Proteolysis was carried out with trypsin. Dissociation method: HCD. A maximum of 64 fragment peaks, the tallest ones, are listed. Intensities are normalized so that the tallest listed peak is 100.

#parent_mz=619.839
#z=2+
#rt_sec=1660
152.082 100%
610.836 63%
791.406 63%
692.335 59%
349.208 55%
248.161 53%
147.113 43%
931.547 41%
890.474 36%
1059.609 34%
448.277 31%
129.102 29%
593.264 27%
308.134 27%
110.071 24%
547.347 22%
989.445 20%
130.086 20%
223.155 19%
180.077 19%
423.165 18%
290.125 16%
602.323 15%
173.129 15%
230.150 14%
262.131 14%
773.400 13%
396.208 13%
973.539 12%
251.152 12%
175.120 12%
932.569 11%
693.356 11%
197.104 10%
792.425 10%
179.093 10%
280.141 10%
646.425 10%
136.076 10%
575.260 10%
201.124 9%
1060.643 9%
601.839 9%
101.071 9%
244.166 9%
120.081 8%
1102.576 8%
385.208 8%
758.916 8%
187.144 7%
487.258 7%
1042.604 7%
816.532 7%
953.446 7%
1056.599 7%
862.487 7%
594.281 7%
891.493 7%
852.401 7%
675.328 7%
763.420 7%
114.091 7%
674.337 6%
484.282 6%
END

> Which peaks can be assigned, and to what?
y1 = 147.113; y2 = 248.161; y3 = 349.208; y4 = 448.277; y5 = 547.347; y6 = 646.425; y8 = 816.532; y9 = 931.547; y10 = 1059.609; b1 = 180.077; b2 = 308.134; b3 = 423.165; b5 = 593.264; b6 = 692.335; b7 = 791.406; b7^2 = 396.208; b8 = 890.474; y1-H2O = 129.102; y1-NH3 = 130.086; y2-H2O = 230.150; b2-H2O = 290.125; b5-H2O = 575.260; b6-H2O = 674.337; b7-H2O = 773.400; b9-H2O^2 = 487.258; a1 = 152.082; a2 = 280.141; p-H2O^2 = 610.836; VT-CO internal = 173.129; VT internal = 201.124; DGLV internal = 385.208; imm(Q) = 101.071; imm(H) = 110.071

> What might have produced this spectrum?
1. [Acetyl]-HQDGLVVVTTK, very high

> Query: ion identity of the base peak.
Ion a1 is the peak at m/z 152.082: the first residue (H), charge 1+, minus CO.

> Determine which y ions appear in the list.
y1, y2, y3, y4, y5, y6, y8, y9 and y10.

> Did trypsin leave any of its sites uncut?
Count: 0.

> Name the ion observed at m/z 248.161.
m/z 248.161 is labelled y2, which refers to the last 2 residues (TK), charge 1+.